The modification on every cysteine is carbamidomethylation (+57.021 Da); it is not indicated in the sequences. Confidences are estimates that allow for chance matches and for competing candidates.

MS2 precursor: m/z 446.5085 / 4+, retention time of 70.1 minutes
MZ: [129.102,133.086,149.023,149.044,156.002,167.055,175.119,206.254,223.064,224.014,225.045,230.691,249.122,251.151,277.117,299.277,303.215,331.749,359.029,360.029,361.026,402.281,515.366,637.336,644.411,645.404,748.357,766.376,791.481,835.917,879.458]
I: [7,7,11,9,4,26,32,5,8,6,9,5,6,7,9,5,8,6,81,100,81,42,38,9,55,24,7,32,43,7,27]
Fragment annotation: 175.12 [y1], 303.22 [y2], 402.28 [y3], 515.37 [y4], 644.41 [y5], 791.48 [y6], 879.46 [b8], 645.40 [y5 M+1]
Best hit: LGTLHLDEIFEIVKR (prob. 99%)
Modifications: none | Elemental formula: C82H135N21O23 | Precursor error: +0.5 ppm | Intensity explained: 37% | Cleavages seen: 7 of 14 | Order not shown by the fragments: L1-E8

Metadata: Sample details: organism: Helicobacter pylori. Proteins were cut into peptides with trypsin.